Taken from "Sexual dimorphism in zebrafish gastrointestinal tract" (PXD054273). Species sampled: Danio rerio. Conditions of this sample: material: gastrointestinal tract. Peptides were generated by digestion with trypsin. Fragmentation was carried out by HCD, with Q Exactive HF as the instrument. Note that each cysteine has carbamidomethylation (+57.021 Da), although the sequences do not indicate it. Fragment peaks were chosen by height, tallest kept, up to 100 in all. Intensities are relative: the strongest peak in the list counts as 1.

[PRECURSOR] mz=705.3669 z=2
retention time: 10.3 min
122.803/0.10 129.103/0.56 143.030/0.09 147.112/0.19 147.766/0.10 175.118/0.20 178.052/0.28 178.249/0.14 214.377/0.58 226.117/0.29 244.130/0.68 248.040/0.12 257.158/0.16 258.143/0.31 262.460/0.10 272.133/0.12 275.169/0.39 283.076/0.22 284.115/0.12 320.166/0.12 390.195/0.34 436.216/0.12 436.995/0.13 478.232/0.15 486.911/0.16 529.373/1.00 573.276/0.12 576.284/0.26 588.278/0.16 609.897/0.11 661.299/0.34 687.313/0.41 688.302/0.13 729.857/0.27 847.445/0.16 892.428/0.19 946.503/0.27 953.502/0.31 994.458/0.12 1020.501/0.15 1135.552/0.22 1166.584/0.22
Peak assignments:
| m/z | ion |
|---|---|
| 147.11 | y1 |
| 275.17 | y2 |
| 390.20 | y3 |
| 847.45 | y7 |
| 946.50 | y8 |
| 1166.58 | y10 |
| 244.13 | b2 |
| 892.43 | b8 |
| 1135.55 | b10 |
| 129.10 | y1-H2O |
| 257.16 | y2-H2O |
| 258.14 | y2-NH3 |
| 226.12 | b2-H2O |
Candidate sequences:
1. DKGYVTDIKDQK (0.99)
Modifications: none
Chemical formula: C61H100N16O22
Precursor error: -0.4 ppm
Bonds covered: 7 of 11
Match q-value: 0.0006
Source protein: Cathepsin L.1 isoform X1 (ctsl.1, A0A8M2B577)
Protein's organism: Danio rerio
Observed mass: 1408.719 Da